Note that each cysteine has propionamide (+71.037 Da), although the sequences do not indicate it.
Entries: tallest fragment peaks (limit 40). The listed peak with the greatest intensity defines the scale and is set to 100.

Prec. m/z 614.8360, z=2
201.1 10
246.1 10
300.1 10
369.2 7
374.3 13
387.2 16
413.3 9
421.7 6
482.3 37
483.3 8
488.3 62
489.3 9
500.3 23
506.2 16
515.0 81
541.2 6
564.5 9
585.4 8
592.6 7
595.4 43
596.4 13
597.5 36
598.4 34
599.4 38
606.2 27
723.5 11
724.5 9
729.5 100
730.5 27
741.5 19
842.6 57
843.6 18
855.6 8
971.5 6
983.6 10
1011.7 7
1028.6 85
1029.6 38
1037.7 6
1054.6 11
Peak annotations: 729.5 is y6, 1028.6 is y9, 515.0 is y9^2+, 488.3 is y4, 842.6 is y7, 595.4 is b6-H2O, 1029.6 is y9 isotope, 599.4 is y5-NH3, 482.3 is b5-H2O, 730.5 is y6 isotope, 606.2 is prec-H2O^2+, 500.3 is b5, 741.5 is b7, 843.6 is y7 isotope, 387.2 is b4, 596.4 is b6-H2O isotope, 374.3 is y3, 723.5 is b7-H2O, 1054.6 is b10, 201.1 is b2, 246.1 is y2, 983.6 is b9, 489.3 is y4 isotope, 564.5 is y10^2+, 585.4 is a6, 855.6 is b8, 369.2 is b4-H2O, 1011.7 is y9-NH3, 971.5 is y8, 421.7 is y7^2+, 1037.7 is b10-NH3
Match: TVGELIQNQAR 0.99
Mods: none; Elemental formula: C51H89N17O18; Theoretical neutral mass: 1227.6571 Da; Cleavages seen: 9 of 10; Stretches of unproven order: I6-Q7

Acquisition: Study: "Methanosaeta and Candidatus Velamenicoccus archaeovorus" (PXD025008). Proteolysis was carried out with trypsin. MS2 spectra: CID, acquired on LTQ Orbitrap Velos. Low-resolution MS/MS; allow 0.5 m/z on fragment masses.